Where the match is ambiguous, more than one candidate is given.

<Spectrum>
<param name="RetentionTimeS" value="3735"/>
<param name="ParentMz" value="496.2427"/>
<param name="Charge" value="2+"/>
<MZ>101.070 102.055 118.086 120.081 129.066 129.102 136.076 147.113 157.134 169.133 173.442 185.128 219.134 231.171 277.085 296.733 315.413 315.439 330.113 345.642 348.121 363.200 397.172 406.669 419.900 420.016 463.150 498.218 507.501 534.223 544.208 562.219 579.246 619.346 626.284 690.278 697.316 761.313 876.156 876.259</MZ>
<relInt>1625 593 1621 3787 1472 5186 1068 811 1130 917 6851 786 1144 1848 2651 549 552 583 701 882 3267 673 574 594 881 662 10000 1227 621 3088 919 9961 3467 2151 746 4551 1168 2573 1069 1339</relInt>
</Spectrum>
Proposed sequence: M(ox)EADVQALV - high
Mods: oxidation on M1 | Calculated mass: 990.4692 Da | Error: +1.7 ppm | Bonds covered: 7 of 8 | From protein: Cullin-9 (CUL9, Q8IWT3) | Position in protein: 115-123 | Protein's organism: Homo sapiens | Neutral mass: 990.471 Da | Order taken from the database: M1-E2
Peak labels:
118.086 y1+
231.171 y2+
277.085 b2+
348.121 b3+
463.150 b4+
562.219 b5+
690.278 b6+
761.313 b7+
330.113 b3-H2O+
498.218 b5-CH4SO+
544.208 b5-H2O+
697.316 b7-CH4SO+
534.223 a5+
157.134 int. AL-CO
185.128 int. AL
101.070 imm(Q)
102.055 imm(E)

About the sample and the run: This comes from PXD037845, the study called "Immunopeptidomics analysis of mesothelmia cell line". Sample origin: Homo sapiens. The spectra come from peptides that were not subjected to protease digestion. Instrument of acquisition: Orbitrap Fusion.